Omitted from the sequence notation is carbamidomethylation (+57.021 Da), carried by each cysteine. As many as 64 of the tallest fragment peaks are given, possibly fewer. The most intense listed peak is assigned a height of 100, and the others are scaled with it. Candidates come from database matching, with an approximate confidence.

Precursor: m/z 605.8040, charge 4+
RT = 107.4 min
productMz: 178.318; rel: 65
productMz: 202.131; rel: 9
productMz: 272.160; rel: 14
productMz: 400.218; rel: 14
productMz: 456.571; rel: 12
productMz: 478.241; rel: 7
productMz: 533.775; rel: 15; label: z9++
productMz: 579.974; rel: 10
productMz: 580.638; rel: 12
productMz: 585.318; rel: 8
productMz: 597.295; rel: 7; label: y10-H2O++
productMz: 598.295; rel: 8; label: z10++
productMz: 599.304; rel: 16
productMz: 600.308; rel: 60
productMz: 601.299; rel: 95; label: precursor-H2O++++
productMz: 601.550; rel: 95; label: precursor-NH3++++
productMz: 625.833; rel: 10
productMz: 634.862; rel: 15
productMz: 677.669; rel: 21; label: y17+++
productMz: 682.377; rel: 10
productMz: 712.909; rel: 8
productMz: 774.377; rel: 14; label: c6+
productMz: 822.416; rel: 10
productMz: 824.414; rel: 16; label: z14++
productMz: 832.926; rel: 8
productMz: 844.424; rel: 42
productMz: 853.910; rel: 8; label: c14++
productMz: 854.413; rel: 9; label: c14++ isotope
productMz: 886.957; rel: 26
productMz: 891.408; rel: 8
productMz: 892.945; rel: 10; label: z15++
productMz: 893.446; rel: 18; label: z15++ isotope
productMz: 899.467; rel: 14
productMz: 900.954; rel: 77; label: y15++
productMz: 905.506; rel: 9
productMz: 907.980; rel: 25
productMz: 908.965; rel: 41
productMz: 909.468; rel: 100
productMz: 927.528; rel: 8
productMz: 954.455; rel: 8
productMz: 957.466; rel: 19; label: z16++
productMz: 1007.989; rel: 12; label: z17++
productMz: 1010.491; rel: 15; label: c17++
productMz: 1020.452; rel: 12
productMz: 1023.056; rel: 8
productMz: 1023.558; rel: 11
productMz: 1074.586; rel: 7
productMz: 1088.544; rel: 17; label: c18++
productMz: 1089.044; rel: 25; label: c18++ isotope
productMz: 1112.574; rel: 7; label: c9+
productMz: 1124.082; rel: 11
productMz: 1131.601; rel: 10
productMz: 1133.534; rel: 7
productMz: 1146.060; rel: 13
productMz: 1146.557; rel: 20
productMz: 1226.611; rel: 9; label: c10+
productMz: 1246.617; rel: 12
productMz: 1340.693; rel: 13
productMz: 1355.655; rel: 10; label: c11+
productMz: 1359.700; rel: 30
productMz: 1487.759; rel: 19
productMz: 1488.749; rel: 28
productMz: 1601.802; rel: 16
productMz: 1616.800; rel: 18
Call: EFITEHLPQNEFFGEALRDK, 99%
Chemical formula: C110H162N28O34 | Error: +2.5 ppm

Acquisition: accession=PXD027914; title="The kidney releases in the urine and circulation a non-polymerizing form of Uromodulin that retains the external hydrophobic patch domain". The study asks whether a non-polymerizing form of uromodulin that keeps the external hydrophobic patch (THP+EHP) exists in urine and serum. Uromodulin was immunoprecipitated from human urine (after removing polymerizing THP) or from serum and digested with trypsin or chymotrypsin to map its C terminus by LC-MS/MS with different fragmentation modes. Conditions of this sample: organism: Homo sapiens; method: Orbitrap Fusion Lumos, trypsin digest, EThcD. Protease for the digest: trypsin. Frag. method: EThcD.